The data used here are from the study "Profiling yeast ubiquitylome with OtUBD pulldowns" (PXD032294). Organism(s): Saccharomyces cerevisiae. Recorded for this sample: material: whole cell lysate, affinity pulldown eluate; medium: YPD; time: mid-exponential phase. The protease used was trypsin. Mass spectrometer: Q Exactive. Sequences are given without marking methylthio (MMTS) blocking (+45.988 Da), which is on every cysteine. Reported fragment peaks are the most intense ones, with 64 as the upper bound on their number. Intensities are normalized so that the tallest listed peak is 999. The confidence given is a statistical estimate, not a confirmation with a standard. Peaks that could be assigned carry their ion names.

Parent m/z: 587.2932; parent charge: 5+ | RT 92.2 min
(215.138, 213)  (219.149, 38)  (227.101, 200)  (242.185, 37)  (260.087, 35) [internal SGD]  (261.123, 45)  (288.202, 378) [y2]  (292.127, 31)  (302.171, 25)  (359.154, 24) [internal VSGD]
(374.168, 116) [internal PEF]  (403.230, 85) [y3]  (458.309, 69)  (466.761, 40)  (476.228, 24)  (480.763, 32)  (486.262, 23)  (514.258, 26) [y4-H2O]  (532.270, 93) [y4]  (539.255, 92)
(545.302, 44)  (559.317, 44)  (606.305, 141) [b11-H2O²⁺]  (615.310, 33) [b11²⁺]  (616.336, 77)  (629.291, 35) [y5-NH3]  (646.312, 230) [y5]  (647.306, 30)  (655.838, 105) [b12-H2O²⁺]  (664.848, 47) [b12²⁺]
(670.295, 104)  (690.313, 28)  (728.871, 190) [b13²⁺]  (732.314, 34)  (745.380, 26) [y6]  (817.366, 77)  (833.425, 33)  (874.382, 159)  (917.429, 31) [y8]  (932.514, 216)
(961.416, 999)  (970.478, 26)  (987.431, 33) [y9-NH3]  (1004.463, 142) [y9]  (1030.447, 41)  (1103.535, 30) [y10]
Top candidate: IFHQHGIHSATVQPEFVSGDVNEDIR - high, 90%
Molecular formula: C129H194N38O41
Mass error: +1.1 ppm
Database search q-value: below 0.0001
Protein match: Vacuolar zinc transporter ZRC1 (ZRC1, P20107)
Protein positions: 358-383
Stretches of unproven order: I1-T11, P14-F16, G19-D20, I25-R26
Apparently also in the isolation window: TISGFMNYSR [z=2] - b2 215.138, b3 302.171, y4 539.255, y5 670.295, y6 817.366, y7 874.382, y8 961.416